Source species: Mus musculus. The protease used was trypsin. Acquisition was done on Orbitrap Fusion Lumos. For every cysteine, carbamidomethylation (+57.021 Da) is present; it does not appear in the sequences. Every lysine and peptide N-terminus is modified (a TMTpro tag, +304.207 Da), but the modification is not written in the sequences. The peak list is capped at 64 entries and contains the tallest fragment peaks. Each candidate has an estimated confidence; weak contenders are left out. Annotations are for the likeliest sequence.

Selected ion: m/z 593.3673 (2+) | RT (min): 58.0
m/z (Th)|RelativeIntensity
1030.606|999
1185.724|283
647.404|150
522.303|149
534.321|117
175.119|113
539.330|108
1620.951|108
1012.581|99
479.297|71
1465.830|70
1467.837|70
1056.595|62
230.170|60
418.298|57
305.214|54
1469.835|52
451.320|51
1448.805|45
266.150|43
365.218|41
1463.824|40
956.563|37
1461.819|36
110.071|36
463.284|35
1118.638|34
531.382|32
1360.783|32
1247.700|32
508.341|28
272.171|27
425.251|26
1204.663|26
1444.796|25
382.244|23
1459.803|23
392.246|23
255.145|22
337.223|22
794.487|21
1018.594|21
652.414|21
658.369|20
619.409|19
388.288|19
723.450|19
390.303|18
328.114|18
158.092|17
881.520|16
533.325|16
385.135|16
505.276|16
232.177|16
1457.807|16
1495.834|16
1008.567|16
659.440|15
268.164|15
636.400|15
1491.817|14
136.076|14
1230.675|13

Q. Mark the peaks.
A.
y1 +R 175.119
y5 539.330
y6 +L 652.414
y7 +A 723.450
y8 +A 794.487
b1 +S 392.246
b2 +A 463.284
b3 +A 534.321
b4 +L 647.404
y1-17 158.092
y4-17 425.251
y5-17 522.303
a4 619.409
parent 1185.724
int. PPA 266.150
int. PAV 268.164
int. PPAV 365.218
whole tag 305.214

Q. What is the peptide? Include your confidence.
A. SAALPPAVR (0.99)

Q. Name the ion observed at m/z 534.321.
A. Identity of m/z 534.321: b3 - the first 3 residues (SAA), charge 1+.

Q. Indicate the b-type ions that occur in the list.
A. b1, b2, b3 and b4.